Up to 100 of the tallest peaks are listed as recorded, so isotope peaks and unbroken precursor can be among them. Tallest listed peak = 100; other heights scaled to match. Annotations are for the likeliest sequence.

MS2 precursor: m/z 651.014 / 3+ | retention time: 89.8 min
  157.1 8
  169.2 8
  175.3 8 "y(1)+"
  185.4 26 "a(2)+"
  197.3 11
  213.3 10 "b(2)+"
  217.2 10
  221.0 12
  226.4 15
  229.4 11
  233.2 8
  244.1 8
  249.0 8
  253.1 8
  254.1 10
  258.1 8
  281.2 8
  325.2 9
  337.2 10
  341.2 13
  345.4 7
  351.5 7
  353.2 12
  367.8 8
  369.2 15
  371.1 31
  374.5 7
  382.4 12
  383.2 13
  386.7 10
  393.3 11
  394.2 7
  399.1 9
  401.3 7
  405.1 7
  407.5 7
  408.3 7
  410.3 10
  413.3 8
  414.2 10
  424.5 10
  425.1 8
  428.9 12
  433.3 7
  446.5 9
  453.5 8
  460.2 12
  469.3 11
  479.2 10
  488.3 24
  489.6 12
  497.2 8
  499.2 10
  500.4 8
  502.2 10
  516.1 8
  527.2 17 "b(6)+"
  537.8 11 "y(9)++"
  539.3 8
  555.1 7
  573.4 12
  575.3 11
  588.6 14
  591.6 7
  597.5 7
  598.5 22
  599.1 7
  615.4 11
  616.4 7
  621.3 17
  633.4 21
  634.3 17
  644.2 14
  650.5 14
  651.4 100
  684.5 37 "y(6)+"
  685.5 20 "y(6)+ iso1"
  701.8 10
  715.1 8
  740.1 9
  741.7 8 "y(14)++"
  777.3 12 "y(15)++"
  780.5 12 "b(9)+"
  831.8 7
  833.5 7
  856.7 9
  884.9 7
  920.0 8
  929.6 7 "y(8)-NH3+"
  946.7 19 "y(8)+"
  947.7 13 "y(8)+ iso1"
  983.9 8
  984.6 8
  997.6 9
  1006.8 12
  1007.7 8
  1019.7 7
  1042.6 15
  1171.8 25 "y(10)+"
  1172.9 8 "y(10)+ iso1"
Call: IVADAGPGVPQDFPAVLER, probability 0.99
Mods: none
Theoretical neutral mass: 1950.0211 Da
Share of listed intensity explained: 19%
Bonds covered: 9 of 18
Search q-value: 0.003
Protein match: MurNAc-LAA domain-containing protein (DR_1469, Q9RUC0)
Residues: 237-255
Organism: Deinococcus radiodurans
Precursor neutral mass: 1950.020 Da

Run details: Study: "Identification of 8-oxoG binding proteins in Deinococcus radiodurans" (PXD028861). Species: Deinococcus radiodurans R1 = ATCC 13939 = DSM 20539. Sample details: strain: R1 (ATCC 13939); material: whole-cell lysate; genotype: wild type; treatment: 8-oxoG-modified RNA bait; medium: TGY; time: harvested at OD600 0.8; extract: RNA affinity pull-down eluate. enzyme=trypsin. Fragmentation type: HCD. MS2 resolution: low (0.5 m/z tolerance).